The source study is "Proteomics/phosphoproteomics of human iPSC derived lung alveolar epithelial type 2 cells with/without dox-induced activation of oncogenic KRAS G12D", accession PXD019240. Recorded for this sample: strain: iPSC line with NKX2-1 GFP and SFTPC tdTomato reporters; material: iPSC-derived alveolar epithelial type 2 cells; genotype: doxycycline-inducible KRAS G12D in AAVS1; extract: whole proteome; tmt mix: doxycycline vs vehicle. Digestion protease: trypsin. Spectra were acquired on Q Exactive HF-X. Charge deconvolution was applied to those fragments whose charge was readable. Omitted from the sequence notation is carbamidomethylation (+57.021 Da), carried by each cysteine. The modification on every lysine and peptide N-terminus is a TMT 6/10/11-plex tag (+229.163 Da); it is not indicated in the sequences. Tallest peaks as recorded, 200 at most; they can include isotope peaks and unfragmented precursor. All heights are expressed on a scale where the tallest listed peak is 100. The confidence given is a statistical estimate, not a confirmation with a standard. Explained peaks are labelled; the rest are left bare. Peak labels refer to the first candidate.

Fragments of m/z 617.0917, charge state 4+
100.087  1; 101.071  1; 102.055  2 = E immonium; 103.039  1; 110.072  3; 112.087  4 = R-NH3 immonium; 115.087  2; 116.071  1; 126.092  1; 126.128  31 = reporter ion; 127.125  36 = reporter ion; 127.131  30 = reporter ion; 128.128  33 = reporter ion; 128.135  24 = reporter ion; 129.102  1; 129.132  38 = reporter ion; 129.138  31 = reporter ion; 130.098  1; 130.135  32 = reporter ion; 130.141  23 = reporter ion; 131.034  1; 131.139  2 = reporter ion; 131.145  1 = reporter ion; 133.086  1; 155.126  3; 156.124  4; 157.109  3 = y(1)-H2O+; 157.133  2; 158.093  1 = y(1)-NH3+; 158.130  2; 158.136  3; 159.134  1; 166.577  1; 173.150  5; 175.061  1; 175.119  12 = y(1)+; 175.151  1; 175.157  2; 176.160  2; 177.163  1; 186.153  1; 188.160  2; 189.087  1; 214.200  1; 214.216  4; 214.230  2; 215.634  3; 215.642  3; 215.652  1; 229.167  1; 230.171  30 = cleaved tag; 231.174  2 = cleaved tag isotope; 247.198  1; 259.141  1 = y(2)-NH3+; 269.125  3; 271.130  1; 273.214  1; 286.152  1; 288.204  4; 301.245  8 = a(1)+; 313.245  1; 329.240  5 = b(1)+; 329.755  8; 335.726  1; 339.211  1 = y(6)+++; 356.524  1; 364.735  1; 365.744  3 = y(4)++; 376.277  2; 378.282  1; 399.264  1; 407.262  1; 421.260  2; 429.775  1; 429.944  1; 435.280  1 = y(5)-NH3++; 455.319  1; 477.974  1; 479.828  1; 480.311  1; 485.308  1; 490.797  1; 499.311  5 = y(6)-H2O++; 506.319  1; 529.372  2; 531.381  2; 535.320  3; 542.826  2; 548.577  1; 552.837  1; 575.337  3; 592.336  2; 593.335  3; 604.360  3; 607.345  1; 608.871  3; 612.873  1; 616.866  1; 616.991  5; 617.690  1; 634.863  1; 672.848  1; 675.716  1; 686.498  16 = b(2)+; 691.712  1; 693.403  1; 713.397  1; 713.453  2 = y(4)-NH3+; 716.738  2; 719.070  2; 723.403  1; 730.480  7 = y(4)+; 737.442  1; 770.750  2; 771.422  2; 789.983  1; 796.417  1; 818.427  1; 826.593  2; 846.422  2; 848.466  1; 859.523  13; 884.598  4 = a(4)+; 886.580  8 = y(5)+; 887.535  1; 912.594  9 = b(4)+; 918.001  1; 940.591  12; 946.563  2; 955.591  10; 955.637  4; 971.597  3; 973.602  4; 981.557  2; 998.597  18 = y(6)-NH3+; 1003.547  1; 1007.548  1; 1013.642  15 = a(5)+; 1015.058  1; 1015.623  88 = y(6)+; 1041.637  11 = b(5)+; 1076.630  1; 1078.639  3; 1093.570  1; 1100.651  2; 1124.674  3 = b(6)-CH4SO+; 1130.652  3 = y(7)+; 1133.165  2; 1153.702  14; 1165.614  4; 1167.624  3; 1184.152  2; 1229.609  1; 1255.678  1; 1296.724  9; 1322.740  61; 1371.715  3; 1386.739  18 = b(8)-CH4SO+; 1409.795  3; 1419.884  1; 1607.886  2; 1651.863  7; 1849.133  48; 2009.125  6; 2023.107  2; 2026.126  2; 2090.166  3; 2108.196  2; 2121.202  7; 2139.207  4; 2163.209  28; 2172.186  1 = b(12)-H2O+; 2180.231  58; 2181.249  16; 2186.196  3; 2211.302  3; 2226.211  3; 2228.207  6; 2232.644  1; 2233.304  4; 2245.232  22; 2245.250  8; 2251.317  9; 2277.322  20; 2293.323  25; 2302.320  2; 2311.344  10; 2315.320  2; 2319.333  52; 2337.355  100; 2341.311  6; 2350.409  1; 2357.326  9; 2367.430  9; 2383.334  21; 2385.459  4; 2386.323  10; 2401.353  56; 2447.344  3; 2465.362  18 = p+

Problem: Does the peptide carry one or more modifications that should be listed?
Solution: Yes, the peptide is modified: oxidation on M6 and oxidation on M7.

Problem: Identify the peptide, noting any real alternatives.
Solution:
1. VKPEEM[+15.9949]M[+15.9949]DERPKTR [0.99]

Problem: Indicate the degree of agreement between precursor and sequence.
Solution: theoretical_mz=617.0919; error=-0.4 ppm.

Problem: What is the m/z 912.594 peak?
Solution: m/z 912.594 is due to b(4)+, that is, the first 4 residues (VKPE), charge 1+.

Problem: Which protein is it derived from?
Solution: Apoptotic chromatin condensation inducer in the nucleus (ACIN1, Q9UKV3), residues 314 to 327.